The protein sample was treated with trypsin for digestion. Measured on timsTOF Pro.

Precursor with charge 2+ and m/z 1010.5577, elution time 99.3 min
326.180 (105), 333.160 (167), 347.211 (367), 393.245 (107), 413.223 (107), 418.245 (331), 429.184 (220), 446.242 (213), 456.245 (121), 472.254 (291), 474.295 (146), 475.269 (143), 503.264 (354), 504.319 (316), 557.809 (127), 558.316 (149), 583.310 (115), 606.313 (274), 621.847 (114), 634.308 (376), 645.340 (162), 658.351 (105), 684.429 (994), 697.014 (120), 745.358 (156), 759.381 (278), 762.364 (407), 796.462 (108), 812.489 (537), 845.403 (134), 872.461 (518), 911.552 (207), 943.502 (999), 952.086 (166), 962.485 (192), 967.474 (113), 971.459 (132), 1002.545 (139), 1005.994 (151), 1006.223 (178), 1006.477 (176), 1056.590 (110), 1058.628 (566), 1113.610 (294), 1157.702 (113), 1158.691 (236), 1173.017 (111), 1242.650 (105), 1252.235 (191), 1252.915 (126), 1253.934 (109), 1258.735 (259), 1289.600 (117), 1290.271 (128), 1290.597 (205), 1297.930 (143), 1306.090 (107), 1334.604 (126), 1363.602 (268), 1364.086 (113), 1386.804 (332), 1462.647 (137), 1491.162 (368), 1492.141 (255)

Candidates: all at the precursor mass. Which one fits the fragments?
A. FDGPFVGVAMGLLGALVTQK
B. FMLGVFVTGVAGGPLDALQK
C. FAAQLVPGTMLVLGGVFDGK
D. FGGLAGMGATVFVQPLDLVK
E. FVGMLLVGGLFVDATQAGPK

Candidate D: FGGLAGMGATVFVQPLDLVK.

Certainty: confident
Interpreted peaks:
418.25 → a5
446.24 → b5
472.25 → FVQP internal
474.30 → y4
475.27 → a6
503.26 → b6
606.31 → a7
634.31 → b7
684.43 → y6
762.36 → b9
812.49 → y7
845.40 → b10-H2O
911.55 → y8
962.49 → b11
1058.63 → y9
1157.70 → y10
1258.74 → y11
1386.80 → y13